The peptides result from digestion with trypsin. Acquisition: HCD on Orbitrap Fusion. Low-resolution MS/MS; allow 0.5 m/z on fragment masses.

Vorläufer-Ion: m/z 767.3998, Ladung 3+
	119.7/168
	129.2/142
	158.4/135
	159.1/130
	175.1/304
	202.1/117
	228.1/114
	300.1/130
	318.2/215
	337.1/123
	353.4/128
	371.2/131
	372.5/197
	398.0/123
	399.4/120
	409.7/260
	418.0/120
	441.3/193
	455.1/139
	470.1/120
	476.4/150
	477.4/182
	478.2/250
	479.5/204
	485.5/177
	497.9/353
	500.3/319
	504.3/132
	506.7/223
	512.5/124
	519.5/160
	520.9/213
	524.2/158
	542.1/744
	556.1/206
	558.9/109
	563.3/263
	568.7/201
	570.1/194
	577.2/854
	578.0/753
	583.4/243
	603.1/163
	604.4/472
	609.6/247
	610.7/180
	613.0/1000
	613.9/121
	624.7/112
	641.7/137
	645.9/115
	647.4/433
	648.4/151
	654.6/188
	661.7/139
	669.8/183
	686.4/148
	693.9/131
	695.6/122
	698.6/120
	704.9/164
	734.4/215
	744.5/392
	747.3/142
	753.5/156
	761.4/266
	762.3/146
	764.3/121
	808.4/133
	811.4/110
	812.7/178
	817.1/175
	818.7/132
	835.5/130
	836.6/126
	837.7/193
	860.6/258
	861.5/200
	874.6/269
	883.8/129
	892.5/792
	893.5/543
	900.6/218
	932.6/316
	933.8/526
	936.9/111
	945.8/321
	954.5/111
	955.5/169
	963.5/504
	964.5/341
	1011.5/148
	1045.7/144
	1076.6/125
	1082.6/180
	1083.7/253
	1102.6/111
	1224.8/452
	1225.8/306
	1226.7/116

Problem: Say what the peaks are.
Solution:
mz,ion
175.1,y1
500.3,y4
647.4,y5
734.4,y6
835.5,y7
892.5,y8
963.5,y9
1076.6,y10
744.5,b6
954.5,b8
1011.5,b9
1082.6,b10
542.1,b10^2
577.2,b11^2
1224.8,b12
613.0,b12^2
704.9,b14^2
228.1,b2 or b4^2
648.4,y5 13C
893.5,y8 13C
964.5,y9 13C
1225.8,b12 13C

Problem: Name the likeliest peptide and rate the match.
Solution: ARLNEC[+57.0215]PLGAAALAGTSFPIDR [0.99]

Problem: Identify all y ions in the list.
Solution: y1, y4, y5, y6, y7, y8, y9 and y10.